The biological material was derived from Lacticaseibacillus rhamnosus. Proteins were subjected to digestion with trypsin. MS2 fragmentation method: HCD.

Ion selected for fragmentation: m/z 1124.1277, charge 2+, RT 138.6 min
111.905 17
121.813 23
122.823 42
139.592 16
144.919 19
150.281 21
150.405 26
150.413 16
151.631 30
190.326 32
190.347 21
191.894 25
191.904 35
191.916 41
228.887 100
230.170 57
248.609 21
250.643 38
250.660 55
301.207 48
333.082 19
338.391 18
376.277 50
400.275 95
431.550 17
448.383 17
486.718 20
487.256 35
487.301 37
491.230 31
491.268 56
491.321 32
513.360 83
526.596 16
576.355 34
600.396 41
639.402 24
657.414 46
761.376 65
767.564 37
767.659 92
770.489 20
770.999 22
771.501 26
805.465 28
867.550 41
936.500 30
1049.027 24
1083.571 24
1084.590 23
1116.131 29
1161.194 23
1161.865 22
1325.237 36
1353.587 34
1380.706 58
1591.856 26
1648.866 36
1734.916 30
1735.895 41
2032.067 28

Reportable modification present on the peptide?
Yes, modified as follows: a TMT 6/10/11-plex tag on the N-terminus and a TMT 6/10/11-plex tag on K17.

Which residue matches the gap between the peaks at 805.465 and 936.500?
gap=131.035; residue=methionine (M); residue mass=131.040

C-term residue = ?
Lysine, written K.

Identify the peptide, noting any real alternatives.
(+229.16)-AVISGPLPEAFMTQAEK(+229.16), 0.99

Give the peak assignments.
b_2 400.275, b_3 513.360, y_10 1380.706, tag ion 230.170, y_1 376.277, b_1 301.207, b_5 657.414, b_7 867.550, b_4 600.396, y_3 576.355, y_6 936.500, y_5 805.465, y_7 1083.571, b_5-H2O 639.402

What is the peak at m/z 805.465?
m/z 805.465 represents y_5, namely the last 5 residues (TQAEK), charge 1+.

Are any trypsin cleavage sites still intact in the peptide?
Missed cleavages: none.